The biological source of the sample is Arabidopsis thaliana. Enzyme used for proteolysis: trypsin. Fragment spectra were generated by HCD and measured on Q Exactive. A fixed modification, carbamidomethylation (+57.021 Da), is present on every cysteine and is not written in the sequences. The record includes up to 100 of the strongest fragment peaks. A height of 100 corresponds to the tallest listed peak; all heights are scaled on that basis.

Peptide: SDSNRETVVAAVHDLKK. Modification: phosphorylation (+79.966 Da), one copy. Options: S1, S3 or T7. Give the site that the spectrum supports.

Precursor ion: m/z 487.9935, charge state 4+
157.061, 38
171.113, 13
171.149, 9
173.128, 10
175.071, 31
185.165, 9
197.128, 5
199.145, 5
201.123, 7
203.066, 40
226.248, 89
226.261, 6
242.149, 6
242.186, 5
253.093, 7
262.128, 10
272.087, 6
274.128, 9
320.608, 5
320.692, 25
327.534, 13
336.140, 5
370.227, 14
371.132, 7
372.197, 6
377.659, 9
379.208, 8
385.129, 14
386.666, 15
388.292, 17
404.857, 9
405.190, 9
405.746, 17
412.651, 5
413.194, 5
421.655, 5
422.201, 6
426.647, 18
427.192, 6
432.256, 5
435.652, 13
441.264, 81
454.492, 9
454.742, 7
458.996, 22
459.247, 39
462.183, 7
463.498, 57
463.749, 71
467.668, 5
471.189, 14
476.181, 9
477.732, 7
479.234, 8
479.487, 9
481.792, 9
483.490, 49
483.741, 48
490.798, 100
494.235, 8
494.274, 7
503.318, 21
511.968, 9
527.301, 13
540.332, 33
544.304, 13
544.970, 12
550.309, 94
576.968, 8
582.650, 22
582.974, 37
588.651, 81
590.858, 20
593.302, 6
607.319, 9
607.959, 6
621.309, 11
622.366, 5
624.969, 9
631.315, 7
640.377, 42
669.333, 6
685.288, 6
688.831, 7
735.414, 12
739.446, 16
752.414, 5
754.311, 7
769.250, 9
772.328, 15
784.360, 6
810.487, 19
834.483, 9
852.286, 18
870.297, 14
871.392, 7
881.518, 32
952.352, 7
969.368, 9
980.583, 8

The peptide is SDS[+79.9663]NRETVVAAVHDLKK; the site is S3. Agreement with b2 at 203.066 and y16(3+) at 621.309 is found for S3 but not for S1. Ion(s) b6(2+) at 385.129, y14(3+) at 527.301 and y11(2+) at 590.858: match for S3, no match for T7.

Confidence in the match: 95%
Runners-up: S[+79.9663]DSNRETVVAAVHDLKK (prob. 5%)
Assignments (best match): 490.798 y9(2+), 441.264 y8(2+), 463.749 precursor-H3PO4(4+) 13C, 463.498 precursor-H3PO4(4+), 483.490 precursor-H2O(4+), 483.741 precursor-H2O(4+) 13C, 640.377 y5, 203.066 b2, 540.332 y10(2+), 881.518 y8, 175.071 a2, 320.692 y5(2+), 503.318 y4, 590.858 y11(2+), 810.487 y7, 852.286 b7-H2O, 426.647 b7-H2O(2+), 405.746 y7(2+), 388.292 y3, 739.446 y6, 772.328 b7-H3PO4, 386.666 b7-H3PO4(2+), 370.227 y6(2+), 870.297 b7, 385.129 b6(2+), 527.301 y14(3+), 435.652 b7(2+), 327.534 y9(3+), 171.113 int VA, 621.309 y16(3+), 173.128 int TV-CO, 476.181 b8-H2O(2+), 969.368 b8, 171.149 int VV-CO, 481.792 y9-H2O(2+), 769.250 b6, 379.208 int AAVH, 980.583 y9, 871.392 b8-H3PO4, 201.123 int TV, 253.093 int HD, 494.274 int HDLK, 242.149 int VAA, 272.087 b3-H3PO4, 199.145 int VV, 242.186 int LK, 320.608 b5(2+), 336.140 b6-H3PO4(2+), 622.366 y5-H2O, 432.256 y8-H2O(2+)